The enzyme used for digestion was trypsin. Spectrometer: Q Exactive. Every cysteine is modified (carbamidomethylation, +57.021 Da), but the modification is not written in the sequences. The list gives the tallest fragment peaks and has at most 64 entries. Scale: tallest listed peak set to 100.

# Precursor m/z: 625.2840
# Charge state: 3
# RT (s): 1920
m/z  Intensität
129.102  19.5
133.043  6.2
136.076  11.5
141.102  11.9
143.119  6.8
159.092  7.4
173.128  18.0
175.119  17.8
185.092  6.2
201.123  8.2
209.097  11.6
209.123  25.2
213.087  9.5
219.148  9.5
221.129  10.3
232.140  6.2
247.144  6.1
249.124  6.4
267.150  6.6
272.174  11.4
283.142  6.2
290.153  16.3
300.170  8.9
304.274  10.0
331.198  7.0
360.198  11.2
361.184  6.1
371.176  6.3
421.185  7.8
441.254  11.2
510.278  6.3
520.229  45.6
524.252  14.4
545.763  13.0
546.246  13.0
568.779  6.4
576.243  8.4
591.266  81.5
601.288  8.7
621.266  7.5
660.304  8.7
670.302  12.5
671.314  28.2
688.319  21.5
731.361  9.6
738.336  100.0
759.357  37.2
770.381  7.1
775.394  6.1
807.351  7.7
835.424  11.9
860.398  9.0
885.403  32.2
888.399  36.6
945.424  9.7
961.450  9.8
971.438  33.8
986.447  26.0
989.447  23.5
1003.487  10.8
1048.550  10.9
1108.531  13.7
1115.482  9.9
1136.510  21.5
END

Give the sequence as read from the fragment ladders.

Precursor: m/z 625.2840; charge: 3+; neutral mass: 1872.830 Da.

y series (read from the C-terminus; start 19.018, water plus a proton):
y1 175.119: +156.101 = R
y2 232.140: +57.021 = G
y3 360.198: +128.058 = Q
y4 520.229: +160.031 = C(+57.02)
y5 591.266: +71.037 = A
y6 738.336: +147.070 = F
y7 885.403: +147.067 = F
y8 986.447: +101.044 = T
y9 1115.482: +129.035 = E
Subtracting the last y ion from MH+: 758.36 = a stretch that the mass alone does not identify

From the N-terminus, the b series, with one proton (1.007) as its origin:
b? 441.254: +440.247 = a stretch that the mass alone does not identify
b? 601.288: +160.034 = C(+57.02)
b? 688.319: +87.031 = S
b? 759.357: +71.038 = A
b? 888.399: +129.042 = E
b? 989.447: +101.048 = T
b? 1136.510: +147.063 = F

The steps fix [gap 440.247]CSAETFFACQGR, where a mass stands for residues that they leave open.

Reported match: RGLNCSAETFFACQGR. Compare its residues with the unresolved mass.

440.247: RGLN, 440.250 by calculation
Calculated mass 1872.836 Da; observed 1872.830 Da.

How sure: 0.99
Assignments: [(175.119, "y1+"), (232.140, "y2+"), (360.198, "y3+"), (520.229, "y4+"), (591.266, "y5+"), (738.336, "y6+"), (885.403, "y7+"), (986.447, "y8+"), (1115.482, "y9+"), (441.254, "b4+"), (221.129, "b4++"), (601.288, "b5+"), (688.319, "b6+"), (759.357, "b7+"), (888.399, "b8+"), (989.447, "b9+"), (1136.510, "b10+"), (670.302, "b6-H2O+"), (371.176, "b7-H2O++"), (971.438, "b9-H2O+"), (731.361, "a7+"), (860.398, "a8+"), (961.450, "a9+"), (249.124, "TF internal"), (133.043, "C(cam) immonium")]